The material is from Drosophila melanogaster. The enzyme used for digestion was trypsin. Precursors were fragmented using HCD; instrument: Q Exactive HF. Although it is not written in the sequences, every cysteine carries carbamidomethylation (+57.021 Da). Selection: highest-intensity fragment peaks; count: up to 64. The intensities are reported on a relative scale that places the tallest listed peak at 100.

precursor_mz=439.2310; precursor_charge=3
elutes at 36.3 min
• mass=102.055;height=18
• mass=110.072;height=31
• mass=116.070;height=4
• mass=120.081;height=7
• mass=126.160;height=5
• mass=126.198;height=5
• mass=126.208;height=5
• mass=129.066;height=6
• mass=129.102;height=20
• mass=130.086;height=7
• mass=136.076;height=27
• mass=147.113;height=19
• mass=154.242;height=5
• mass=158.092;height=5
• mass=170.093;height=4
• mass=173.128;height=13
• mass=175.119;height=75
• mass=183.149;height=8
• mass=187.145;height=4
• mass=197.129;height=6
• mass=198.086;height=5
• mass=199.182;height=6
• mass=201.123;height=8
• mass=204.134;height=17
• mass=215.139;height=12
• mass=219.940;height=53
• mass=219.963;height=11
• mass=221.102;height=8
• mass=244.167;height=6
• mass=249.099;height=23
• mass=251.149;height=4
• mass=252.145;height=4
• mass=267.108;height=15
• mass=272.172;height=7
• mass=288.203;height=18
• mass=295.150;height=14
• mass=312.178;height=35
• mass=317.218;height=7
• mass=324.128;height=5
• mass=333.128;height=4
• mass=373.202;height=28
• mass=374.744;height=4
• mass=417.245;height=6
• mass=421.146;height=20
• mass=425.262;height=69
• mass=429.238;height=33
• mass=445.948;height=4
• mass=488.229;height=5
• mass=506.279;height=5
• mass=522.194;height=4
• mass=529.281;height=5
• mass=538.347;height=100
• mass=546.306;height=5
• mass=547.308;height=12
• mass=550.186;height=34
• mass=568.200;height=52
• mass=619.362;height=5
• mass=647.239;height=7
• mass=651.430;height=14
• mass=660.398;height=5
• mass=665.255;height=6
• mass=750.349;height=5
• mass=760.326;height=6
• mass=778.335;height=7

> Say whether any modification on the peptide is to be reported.
No, none.

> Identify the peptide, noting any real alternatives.
* EHGDEPIIIHR - 99%

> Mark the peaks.
y1 (175.119), y2 (312.178), y3 (425.262), y4 (538.347), y5 (651.430), y6 2+ (374.744), b2 (267.108), b3 (324.128), b5 (568.200), b6 (665.255), b6 2+ (333.128), b7 (778.335), y1-NH3 (158.092), y2-NH3 (295.150), b2-H2O (249.099), b4-H2O (421.146), b5-H2O (550.186), b6-H2O (647.239), b7-H2O (760.326), a1 (102.055), int IH (251.149), H immonium (110.072)

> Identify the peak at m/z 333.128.
At m/z 333.128 the ion is b6 2+, which denotes the first 6 residues (EHGDEP), charge 2+.

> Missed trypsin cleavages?
The peptide contains none.